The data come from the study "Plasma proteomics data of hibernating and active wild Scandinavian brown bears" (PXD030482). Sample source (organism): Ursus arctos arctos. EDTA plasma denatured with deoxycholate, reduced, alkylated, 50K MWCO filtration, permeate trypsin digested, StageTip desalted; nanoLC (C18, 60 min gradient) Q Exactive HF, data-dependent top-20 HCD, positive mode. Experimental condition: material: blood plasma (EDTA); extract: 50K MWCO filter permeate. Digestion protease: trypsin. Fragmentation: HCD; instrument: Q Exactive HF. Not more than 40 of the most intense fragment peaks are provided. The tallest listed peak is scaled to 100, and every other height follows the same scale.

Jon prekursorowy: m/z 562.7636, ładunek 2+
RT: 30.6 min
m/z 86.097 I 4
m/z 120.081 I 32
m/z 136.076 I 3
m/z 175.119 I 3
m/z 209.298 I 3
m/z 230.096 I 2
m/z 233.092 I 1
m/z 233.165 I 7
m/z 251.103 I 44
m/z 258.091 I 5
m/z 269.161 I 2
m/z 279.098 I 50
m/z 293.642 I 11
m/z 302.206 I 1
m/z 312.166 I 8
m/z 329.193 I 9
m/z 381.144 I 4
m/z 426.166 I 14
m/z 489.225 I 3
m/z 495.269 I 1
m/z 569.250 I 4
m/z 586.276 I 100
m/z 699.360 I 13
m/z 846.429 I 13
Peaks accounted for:
175.119 y1 +R
329.193 y3 +PG
489.225 y4 +C(cam)
586.276 y5 +P
293.642 y5++
699.360 y6 +I
846.429 y7 +F
279.098 b2 +DY
426.166 b3 +F
312.166 y3-NH3
569.250 y5-NH3
251.103 a2
230.096 int. PC(cam)-CO
258.091 int. PC(cam)
86.097 imm L/I
120.081 imm F
136.076 imm Y
Plausible peptides:
- DYFIPC(cam)PGR - very strong
Monoisotopic mass: 1123.5121 Da
Error: +0.5 ppm
Matched intensity: 94%
Bonds covered: 6 of 8
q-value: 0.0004
Residues the ladder does not order: D1-Y2, P7-G8